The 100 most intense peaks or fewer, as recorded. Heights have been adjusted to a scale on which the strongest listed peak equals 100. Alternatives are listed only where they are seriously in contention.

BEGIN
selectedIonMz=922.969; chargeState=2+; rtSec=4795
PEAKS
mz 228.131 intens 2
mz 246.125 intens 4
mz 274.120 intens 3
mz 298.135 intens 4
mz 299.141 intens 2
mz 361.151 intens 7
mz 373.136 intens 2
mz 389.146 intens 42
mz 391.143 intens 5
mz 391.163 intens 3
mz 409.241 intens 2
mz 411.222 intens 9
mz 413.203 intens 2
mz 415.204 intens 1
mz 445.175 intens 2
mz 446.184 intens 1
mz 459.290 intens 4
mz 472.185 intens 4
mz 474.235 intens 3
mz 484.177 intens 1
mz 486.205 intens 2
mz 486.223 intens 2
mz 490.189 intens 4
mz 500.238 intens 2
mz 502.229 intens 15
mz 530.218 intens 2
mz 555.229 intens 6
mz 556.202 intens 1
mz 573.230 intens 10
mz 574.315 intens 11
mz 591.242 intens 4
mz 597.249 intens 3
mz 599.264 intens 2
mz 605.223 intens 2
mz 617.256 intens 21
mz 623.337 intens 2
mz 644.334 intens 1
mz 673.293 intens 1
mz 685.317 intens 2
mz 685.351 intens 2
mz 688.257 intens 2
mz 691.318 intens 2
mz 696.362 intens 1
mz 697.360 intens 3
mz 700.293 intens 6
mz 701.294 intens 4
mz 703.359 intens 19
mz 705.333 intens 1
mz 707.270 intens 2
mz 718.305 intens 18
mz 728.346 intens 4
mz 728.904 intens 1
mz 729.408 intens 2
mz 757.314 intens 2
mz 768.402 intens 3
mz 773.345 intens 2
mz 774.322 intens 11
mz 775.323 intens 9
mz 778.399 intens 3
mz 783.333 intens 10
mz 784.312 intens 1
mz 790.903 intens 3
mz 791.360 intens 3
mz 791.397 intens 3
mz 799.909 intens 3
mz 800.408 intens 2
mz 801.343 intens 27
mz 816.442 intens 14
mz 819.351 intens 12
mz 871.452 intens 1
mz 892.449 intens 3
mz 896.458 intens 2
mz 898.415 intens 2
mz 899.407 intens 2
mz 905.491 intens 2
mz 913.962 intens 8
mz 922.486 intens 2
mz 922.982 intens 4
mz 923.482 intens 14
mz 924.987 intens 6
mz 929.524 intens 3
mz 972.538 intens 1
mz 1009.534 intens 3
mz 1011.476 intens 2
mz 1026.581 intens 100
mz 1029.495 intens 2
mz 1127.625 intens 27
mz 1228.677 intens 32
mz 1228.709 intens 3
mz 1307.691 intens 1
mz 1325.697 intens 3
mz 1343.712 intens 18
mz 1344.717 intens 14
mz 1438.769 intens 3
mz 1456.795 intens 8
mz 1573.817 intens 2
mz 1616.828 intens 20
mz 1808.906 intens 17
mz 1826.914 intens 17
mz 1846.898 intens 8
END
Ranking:
1) DLC[+57.0215]LDTTPLLEDQIAK [very high]
Theoretical neutral mass: 1843.9237 Da
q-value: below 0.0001
Protein match: Apolipoprotein M (GSONMT00052017001, A0A060YU50)
Protein positions: 190-205
Neutral mass: 1843.923 Da
Ion assignments: [(1026.581, "y9"), (389.146, "b3"), (1228.677, "y11"), (1127.625, "y10"), (801.343, "b7-H2O"), (617.256, "b5"), (1616.828, "y14"), (703.359, "y6"), (718.305, "b6"), (1343.712, "y12"), (502.229, "b4"), (1344.717, "y12 isotope"), (816.442, "y7"), (819.351, "b7"), (574.315, "y5"), (913.962, "parent-H2O^2"), (1456.795, "y13"), (361.151, "a3"), (700.293, "b6-H2O"), (459.290, "y4"), (246.125, "LC[+57.0215]-CO internal"), (701.294, "b6-H2O isotope"), (929.524, "y8"), (799.909, "y14-H2O^2"), (274.120, "LC[+57.0215] internal"), (1325.697, "y12-H2O"), (474.235, "a4"), (1438.769, "y13-H2O"), (791.360, "a7"), (729.408, "y13^2 isotope"), (1011.476, "b9-H2O"), (373.136, "EDQ internal"), (685.351, "y6-H2O"), (800.408, "y14-H2O^2 isotope"), (1029.495, "b9"), (728.904, "y13^2")]

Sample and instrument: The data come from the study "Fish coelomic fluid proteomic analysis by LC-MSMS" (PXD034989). Cleaved with trypsin. The mass spectrometer was timsTOF Pro.